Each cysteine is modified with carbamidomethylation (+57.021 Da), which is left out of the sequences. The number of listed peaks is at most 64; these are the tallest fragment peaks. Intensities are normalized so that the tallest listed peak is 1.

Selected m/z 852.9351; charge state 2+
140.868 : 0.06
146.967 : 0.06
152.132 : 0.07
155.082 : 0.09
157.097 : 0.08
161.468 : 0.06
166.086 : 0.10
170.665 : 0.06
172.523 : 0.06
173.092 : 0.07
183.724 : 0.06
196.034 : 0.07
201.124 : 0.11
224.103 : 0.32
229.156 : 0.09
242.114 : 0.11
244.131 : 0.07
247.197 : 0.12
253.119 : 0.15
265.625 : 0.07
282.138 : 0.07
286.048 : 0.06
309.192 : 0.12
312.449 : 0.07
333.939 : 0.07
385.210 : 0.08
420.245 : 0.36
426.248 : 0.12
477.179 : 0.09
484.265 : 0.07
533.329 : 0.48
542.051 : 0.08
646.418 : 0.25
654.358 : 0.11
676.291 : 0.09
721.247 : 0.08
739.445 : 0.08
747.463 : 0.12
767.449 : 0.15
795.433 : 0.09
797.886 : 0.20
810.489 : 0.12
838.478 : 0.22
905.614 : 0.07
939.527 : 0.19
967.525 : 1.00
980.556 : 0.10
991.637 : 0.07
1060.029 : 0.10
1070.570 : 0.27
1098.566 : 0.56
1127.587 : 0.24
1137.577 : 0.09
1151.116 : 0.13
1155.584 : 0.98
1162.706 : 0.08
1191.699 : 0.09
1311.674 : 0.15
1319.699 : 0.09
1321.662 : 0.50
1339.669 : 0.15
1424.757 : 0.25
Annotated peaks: y1 (166.086), y2 (253.119), b2 (173.092), b4 (426.248), b6 (654.358), b7 (767.449), b8 (838.478), b9 (967.525), b9 2+ (484.265), b10 (1098.566), b11 (1155.584), b13 (1339.669), b2-H2O (155.082), b11-H2O (1137.577), b13-H2O (1321.662), a7 (739.445), a8 (810.489), a9 (939.527), a10 (1070.570), a11 (1127.587), a13 (1311.674), int SI (201.124), int GPS-H2O (224.103), int GPS (242.114), int PSIS (385.210)
Peptide call: ATPRVELAEMGPSISF [firm, 99%]
Modifications: none; Calculated mass: 1703.8553 Da; Precursor error: +0.2 ppm; Explained intensity: 59%; Backbone bonds with an ion: 11 of 15; Observed mass: 1703.856 Da

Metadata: Sample from Caenorhabditis elegans. Sample details: strain: syp-4::ha(ie29); gfp::cosa-1(meIs8); genotype: HA-tagged SYP-4, GFP-tagged COSA-1; material: meiotic nuclei from germline; time: young adult (48 hours after L1); medium: peptone-enriched nematode growth medium with E. coli OP50; treatment: bait: anti-HA antibody (SYP-4::HA); extract: anti-HA immunoprecipitation, in-gel digestion. Digestion: chymotrypsin.